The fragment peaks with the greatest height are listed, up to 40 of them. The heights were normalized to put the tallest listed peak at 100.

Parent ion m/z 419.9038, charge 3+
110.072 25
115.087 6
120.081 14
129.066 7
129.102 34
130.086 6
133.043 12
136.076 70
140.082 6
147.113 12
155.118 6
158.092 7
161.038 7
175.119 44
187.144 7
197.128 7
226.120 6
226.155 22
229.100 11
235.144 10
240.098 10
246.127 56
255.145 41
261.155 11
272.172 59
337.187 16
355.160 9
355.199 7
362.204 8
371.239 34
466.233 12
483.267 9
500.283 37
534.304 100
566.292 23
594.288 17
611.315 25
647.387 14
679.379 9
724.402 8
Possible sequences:
1. KPEQQLYVPR 0.99
Mods: none | Theoretical neutral mass: 1256.6877 Da | Cleavages seen: 7 of 9 | Precursor neutral mass: 1256.690 Da
Annotated peaks: 175.119 (y1) | 272.172 (y2) | 371.239 (y3) | 534.304 (y4) | 647.387 (y5) | 226.155 (b2) | 355.199 (b3) | 611.315 (b5) | 724.402 (b6) | 158.092 (y1-NH3) | 255.145 (y2-NH3) | 337.187 (b3-H2O) | 466.233 (b4-NH3) | 594.288 (b5-NH3) | 197.128 (internal VP) | 355.160 (internal PEQ) | 136.076 (Y immonium)

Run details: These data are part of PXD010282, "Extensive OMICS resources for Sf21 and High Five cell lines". The study covers Spodoptera frugiperda and Trichoplusia ni. Recorded for this sample: strain: Sf21; material: cells; extract: tryptic peptides, high pH reversed-phase prefractionated; method: MaxQuant Andromeda peak list, HCD FTMS. Enzymatic digestion was performed using trypsin. Processing: isotope clusters collapsed and converted to charge 1; other peaks left as measured.